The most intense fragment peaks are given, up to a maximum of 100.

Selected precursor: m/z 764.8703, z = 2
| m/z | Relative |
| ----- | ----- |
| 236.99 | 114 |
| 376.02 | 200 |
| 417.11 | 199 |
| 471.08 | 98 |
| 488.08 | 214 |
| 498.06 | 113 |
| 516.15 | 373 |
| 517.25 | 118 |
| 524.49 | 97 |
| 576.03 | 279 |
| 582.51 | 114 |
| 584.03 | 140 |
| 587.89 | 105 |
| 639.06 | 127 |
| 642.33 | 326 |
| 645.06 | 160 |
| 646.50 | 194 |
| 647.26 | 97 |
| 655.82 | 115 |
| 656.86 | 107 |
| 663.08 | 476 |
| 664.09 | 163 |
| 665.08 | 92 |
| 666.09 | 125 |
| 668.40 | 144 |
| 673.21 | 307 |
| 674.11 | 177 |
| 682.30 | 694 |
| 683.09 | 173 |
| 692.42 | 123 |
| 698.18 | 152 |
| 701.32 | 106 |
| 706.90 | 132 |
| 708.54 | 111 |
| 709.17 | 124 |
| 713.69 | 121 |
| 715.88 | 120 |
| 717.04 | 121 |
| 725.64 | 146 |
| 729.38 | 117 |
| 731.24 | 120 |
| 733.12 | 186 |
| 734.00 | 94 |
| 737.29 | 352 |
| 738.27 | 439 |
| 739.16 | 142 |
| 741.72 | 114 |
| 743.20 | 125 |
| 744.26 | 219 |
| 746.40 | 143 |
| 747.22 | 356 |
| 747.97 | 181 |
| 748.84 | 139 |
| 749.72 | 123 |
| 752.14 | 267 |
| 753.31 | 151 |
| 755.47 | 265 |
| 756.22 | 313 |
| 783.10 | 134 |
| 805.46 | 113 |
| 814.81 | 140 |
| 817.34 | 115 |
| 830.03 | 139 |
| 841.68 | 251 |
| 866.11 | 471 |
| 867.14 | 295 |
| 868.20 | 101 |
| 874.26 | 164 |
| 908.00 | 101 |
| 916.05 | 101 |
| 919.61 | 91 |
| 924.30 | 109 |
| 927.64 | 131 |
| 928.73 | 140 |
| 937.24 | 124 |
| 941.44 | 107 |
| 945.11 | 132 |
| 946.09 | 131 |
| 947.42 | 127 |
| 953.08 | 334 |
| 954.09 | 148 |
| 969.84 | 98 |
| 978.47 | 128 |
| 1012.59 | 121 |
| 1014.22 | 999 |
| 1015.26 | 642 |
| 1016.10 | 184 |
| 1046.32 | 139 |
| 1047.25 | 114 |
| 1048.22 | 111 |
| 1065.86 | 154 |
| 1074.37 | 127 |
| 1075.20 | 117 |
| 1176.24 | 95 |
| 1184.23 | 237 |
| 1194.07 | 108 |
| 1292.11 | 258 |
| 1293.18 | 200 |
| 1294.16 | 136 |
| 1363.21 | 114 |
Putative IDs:
1. SLPYDSPGQTFVAF (confidence 0.65)
2. anything else (confidence 0.35)
Observed mass: 1527.726 Da
Matched peaks: 663.08 is b6+, 866.11 is y8+, 953.08 is y9+, 867.14 is y8+ isotope, 576.03 is b5+, 664.09 is b6+ isotope, 645.06 is b6-H2O+, 954.09 is y9+ isotope, 584.03 is y5+, 1046.32 is b10+, 945.11 is b9+, 817.34 is b8+, 236.99 is y2+, 1047.25 is b10+ isotope, 1176.24 is b11-NH3+

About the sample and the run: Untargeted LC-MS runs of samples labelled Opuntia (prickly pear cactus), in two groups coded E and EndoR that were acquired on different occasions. The proteins had been digested by trypsin. Fragmented by CID. Fragment tolerance: 0.5 m/z.